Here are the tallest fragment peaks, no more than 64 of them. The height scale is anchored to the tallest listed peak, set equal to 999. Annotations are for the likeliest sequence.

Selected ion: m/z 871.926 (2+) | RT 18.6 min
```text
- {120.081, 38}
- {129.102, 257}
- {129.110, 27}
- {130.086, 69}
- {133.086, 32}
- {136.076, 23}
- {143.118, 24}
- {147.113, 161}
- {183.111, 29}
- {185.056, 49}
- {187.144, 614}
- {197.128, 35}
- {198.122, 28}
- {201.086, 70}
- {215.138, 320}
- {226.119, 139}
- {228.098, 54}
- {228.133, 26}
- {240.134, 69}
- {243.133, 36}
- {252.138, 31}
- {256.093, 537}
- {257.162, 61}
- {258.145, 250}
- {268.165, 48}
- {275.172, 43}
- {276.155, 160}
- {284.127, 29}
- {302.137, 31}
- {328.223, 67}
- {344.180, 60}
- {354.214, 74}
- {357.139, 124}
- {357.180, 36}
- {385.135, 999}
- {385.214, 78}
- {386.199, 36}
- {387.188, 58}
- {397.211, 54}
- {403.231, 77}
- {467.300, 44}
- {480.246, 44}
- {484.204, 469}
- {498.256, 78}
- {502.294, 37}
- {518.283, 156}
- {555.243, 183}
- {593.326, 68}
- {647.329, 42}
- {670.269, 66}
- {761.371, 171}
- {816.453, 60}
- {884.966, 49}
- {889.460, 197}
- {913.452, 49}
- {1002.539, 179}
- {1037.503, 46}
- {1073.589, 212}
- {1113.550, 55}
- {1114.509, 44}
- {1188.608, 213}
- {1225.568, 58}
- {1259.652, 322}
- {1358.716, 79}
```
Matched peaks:
147.113 y(1)
276.155 y(2)
518.283 y(4)
647.329 y(5)
761.371 y(6)
889.460 y(7)
1002.539 y(8)
1073.589 y(9)
1188.608 y(10)
1259.652 y(11)
1358.716 y(12)
185.056 b(2)
256.093 b(3)
385.135 b(4)
484.204 b(5)
555.243 b(6)
670.269 b(7)
1225.568 b(12)
129.102 y(1)-18
130.086 y(1)-17
258.145 y(2)-18
387.188 y(3)-18
228.098 a(3)
357.139 a(4)
201.086 internal AE
215.138 internal EL-28
243.133 internal EL
357.180 internal NEL
Ranked matches:
1. SN[-17.0265]AEVADALKNELEEK (prob. 75%)
2. anything else (prob. 25%)

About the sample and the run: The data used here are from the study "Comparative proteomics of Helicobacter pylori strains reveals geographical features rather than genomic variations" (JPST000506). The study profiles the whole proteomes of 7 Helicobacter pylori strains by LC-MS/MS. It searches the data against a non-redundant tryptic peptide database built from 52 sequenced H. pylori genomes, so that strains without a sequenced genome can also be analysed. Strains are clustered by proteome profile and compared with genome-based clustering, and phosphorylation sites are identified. The sample: organism: Helicobacter pylori. Peptides were generated by digestion with trypsin.